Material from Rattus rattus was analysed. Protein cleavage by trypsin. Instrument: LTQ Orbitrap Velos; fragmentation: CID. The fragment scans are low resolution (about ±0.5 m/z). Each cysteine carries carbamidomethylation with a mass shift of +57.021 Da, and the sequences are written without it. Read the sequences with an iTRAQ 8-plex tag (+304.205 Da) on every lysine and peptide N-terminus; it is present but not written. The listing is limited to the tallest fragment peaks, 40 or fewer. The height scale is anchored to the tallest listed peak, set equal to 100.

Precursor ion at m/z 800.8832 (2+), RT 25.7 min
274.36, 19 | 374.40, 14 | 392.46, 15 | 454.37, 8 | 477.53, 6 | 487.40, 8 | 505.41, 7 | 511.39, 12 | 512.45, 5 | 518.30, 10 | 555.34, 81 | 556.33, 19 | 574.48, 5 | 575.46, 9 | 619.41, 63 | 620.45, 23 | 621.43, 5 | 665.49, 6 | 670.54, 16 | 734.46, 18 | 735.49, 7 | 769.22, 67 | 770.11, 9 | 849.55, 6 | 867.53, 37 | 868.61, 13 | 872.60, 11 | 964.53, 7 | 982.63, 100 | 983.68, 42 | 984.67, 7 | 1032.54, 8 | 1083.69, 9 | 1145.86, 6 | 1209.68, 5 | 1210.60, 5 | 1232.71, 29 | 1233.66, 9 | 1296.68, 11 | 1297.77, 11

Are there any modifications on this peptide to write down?
Yes; oxidation on M9.

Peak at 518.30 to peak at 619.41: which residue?
The two peaks differ by 101.11; this matches threonine (T), residue mass 101.05.

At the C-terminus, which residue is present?
Arginine, symbol R.

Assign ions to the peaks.
y2 (274.36), y4 (518.30), y5 (619.41), y10 (1209.68), b1 (392.46), b2 (505.41), b3 (665.49), b5 (867.53), b6 (982.63), b7 (1083.69), b2-H2O (487.40), b6-H2O (964.53), a2 (477.53), y6 or b4-H2O (734.46), y5 isotope (620.45), b5 isotope (868.61), b6 isotope (983.68), y10 isotope (1210.60)

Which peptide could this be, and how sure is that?
SLCSDDTPM(+15.99)VR
Posterior probability: 99%
Other candidates: none